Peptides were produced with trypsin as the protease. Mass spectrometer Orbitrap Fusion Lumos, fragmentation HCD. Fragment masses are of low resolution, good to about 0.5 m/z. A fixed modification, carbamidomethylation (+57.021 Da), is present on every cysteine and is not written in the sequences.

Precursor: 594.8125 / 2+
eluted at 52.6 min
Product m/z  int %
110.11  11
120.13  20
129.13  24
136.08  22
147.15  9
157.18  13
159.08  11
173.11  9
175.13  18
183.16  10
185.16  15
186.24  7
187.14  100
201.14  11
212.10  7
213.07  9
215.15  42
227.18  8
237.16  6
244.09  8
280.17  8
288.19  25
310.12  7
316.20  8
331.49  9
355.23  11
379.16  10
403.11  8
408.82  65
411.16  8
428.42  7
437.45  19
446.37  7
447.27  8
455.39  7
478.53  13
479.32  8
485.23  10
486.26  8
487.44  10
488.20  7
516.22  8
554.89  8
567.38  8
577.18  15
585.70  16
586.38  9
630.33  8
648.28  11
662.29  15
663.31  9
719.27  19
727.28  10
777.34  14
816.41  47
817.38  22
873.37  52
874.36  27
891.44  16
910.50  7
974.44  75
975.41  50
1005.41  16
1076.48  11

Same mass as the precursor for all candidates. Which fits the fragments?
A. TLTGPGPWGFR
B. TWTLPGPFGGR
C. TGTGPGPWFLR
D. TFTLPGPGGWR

Answer A: TLTGPGPWGFR.

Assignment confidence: 99%
Ion assignments:
120.13 → immonium F
159.08 → immonium W
175.13 → y1
187.14 → a2
215.15 → b2
288.19 → a3
316.20 → b3
355.23 → b4-H2O
379.16 → y3
408.82 → y7^2
437.45 → y8^2
585.70 → precursor-H2O^2
662.29 → y5
719.27 → y6
816.41 → y7
817.38 → y7 isotope
873.37 → y8
874.36 → y8 isotope
974.44 → y9
975.41 → y9 isotope